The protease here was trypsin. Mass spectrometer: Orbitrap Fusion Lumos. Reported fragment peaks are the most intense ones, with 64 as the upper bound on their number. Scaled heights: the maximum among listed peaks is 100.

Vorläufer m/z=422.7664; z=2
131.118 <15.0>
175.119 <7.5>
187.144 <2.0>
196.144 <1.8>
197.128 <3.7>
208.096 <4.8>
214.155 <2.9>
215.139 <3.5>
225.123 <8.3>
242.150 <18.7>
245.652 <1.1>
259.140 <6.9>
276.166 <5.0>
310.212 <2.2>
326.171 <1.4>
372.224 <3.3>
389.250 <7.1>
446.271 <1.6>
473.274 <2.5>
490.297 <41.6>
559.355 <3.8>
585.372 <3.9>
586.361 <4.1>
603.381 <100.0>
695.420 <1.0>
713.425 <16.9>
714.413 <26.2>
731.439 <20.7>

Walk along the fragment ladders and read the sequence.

The precursor ion (m/z 422.7664, charge 2+) has a neutral mass of 843.518 Da.

y ions read from the C-terminal end; the starting point is water plus a proton (19.018):
y1 175.119: +156.101 = R
y2 276.166: +101.047 = T
y3 389.250: +113.084 = L/I
y4 490.297: +101.047 = T
y5 603.381: +113.084 = L/I
y6 731.439: +128.058 = Q
Whole peptide (MH+) minus the last y ion: 113.09 = L/I

The matching peptide is LQITLTR; 843.518 Da is its calculated mass. The mass differences alone cannot distinguish L from I.

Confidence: high, 99%
Explained peaks:
y1	175.119
internal-IT-CO	187.144
internal-IT-H2O	197.128
a2	214.155
internal-IT	215.139
b2-NH3	225.123
b2	242.150
y4²⁺	245.652
y2-NH3	259.140
y2	276.166
y3-NH3	372.224
y3	389.250
y4-NH3	473.274
y4	490.297
y5-H2O	585.372
y5	603.381
y6-H2O	713.425
y6-NH3	714.413
y6	731.439